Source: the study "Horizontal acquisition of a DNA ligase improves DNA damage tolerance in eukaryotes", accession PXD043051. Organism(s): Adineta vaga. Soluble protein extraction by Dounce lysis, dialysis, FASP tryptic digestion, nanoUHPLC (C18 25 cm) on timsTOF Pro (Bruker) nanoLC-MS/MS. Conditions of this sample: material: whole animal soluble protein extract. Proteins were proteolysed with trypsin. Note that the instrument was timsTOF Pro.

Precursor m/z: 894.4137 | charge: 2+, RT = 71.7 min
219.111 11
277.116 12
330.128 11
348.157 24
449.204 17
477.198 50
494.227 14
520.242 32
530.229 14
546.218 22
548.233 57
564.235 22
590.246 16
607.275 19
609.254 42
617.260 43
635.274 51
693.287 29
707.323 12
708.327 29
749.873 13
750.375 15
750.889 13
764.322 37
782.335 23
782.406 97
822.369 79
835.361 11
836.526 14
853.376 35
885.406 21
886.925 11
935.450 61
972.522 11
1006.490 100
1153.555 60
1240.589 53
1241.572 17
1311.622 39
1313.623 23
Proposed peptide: AFEEASFALNVDEMSK 99%
Mods: none
Protein: Peptidyl-prolyl cis-trans isomerase (EDS130_LOCUS19426, A0A814NDS1)
Position in protein: 134-149
Precursor neutral mass: 1786.813 Da
Residues the ladder does not order: A1-F2, E13-K16
Identified fragments:
  219.111 b2
  277.116 internal-FE
  330.128 internal-EEA
  348.157 b3
  449.204 a4
  477.198 b4
  494.227 y4
  520.242 a5
  530.229 b5-H2O
  548.233 b5
  607.275 a6
  609.254 y5
  617.260 b6-H2O
  635.274 b6
  708.327 y6
  764.322 b7-H2O
  782.335 b7
  822.369 y7
  835.361 b8-H2O
  853.376 b8
  885.406 prec-H2O++
  935.450 y8
  1006.490 y9
  1153.555 y10
  1240.589 y11
  1311.622 y12